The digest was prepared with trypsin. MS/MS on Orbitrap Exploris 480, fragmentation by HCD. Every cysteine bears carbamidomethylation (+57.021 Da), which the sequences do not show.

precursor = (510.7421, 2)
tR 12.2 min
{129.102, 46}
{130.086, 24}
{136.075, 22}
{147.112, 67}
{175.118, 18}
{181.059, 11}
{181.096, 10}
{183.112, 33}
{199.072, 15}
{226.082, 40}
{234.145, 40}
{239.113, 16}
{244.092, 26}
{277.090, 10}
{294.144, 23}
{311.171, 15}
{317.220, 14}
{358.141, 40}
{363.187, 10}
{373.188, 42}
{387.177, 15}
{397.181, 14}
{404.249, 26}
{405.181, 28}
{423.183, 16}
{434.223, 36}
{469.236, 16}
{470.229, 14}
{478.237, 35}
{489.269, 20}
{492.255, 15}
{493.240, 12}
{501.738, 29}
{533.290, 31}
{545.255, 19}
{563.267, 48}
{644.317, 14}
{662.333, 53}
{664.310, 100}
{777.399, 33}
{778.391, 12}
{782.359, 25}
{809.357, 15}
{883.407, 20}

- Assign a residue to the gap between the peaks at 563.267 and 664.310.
  The gap amounts to 101.043; the matching residue is threonine (T) at residue mass 101.048.

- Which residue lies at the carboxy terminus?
  K (lysine).

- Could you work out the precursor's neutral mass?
  That works out to 1019.470 Da: (m/z − 1.00728) × 2.

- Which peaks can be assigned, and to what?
  147.112 is y_1 +K; 234.145 is y_2 +S; 363.187 is y_3 +E; 434.223 is y_4 +A; 563.267 is y_5 +E; 664.310 is y_6 +T; 777.399 is y_7 +L; 244.092 is b_2 +EN; 129.102 is y_1-H2O; 130.086 is y_1-NH3; 545.255 is y_5-H2O; 226.082 is b_2-H2O; 501.738 is parent-H2O(2+)

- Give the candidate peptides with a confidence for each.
  - ENLTEAESK 0.90

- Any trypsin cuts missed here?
  It has none.